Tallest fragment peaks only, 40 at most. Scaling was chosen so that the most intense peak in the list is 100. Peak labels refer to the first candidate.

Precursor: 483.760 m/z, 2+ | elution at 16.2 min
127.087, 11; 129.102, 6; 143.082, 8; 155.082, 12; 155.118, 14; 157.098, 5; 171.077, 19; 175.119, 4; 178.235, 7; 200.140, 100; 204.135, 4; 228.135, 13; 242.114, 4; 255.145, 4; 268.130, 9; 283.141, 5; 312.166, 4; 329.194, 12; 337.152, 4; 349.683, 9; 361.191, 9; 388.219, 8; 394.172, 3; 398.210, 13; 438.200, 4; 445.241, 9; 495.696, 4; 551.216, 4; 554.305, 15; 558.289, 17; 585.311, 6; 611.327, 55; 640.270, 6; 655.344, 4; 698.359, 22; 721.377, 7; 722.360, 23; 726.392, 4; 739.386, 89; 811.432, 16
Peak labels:
y1+ 175.119
y3+ 329.194
y5+ 554.305
y6+ 611.327
y7+ 739.386
b2+ 228.135
y2-NH3+ 255.145
y3-NH3+ 312.166
y7-NH3+ 722.360
a2+ 200.140
internal GP-CO 127.087
internal GP 155.082
internal QGP 283.141
Sequence: (+57.02)-GIQGPQGPR, probability 65% or none of these, probability 35%

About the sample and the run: Source species: Homo sapiens. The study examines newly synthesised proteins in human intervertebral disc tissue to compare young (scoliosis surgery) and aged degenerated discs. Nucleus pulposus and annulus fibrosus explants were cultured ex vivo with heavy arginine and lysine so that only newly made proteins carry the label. The proteins had been digested by trypsin. Mass spectrometer Orbitrap Fusion Lumos, fragmentation HCD.